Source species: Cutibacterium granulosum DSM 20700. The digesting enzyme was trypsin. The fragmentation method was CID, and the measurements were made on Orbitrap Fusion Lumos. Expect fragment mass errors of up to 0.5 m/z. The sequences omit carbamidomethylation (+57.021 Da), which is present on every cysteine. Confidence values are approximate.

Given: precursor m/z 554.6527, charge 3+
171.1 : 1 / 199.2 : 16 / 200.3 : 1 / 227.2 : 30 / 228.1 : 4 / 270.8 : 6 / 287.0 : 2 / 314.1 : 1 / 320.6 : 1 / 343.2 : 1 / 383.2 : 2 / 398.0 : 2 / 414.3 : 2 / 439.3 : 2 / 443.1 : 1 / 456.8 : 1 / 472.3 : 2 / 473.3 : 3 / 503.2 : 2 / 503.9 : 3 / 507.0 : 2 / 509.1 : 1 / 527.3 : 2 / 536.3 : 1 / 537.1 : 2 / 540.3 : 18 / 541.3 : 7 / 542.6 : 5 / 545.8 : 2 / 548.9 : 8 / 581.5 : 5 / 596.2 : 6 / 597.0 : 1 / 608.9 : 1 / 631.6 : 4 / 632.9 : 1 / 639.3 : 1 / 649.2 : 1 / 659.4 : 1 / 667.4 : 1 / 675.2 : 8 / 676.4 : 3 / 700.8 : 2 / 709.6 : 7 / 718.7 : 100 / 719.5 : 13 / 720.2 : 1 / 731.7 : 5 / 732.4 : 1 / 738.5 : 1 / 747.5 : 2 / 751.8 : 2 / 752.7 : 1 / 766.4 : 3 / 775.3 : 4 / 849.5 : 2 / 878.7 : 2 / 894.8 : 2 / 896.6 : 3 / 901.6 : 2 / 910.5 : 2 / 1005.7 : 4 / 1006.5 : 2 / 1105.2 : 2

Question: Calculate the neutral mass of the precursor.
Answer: Computed: 1660.936 Da. Method: (m/z − 1.00728) × 3.

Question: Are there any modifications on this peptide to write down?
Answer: No modification to report.

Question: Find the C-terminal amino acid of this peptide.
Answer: The residue is arginine (R).

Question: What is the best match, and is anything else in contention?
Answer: ILSSAPLLDLVPMHR (confidence 99%)

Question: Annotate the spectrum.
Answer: 199.2 a2 | 227.2 b2 | 270.8 y4++ | 540.3 y4 | 541.3 y4 iso1 | 548.9 precursor-H2O+++ | 596.2 y10++ | 631.6 y11++ | 675.2 y12++ | 718.7 y13++ | 775.3 y14++ | 1005.7 b10-H2O

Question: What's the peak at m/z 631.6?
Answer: At m/z 631.6: y11++, corresponding to the last 11 residues (APLLDLVPMHR), charge 2+.